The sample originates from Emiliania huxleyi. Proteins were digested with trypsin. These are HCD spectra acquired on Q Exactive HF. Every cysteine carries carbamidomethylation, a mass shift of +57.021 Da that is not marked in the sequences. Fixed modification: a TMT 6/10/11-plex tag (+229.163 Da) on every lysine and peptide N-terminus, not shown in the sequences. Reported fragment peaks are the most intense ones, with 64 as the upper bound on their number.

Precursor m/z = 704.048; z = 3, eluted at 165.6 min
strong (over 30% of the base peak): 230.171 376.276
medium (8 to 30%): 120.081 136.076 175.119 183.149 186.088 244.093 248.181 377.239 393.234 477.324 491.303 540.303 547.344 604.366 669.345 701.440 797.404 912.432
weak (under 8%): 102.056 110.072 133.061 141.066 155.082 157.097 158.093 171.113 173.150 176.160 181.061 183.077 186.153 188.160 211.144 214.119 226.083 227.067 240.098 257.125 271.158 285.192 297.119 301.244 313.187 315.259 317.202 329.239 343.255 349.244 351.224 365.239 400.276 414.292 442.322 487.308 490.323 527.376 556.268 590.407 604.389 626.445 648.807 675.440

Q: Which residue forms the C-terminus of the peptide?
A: Lysine (K)

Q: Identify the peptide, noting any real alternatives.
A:
- YFEQDQANALPLDK | high, 99%

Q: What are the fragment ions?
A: 102.056 imm E | 120.081 imm F | 136.076 imm Y | 230.171 cleaved tag | 257.125 ANA internal | 351.224 y4 2+ | 365.239 a1 | 376.276 y1 | 393.234 b1 | 491.303 y2 | 540.303 b2 | 604.389 y3 | 669.345 b3 | 701.440 y4 | 797.404 b4 | 912.432 b5

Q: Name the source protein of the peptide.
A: ABC transporter domain-containing protein (EMIHUDRAFT_464368, R1C1K9), residues 780 to 793 (not unique: other genes encoding it, 2).

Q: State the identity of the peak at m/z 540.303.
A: The identity of the m/z 540.303 peak is b2: the first 2 residues (YF), charge 1+.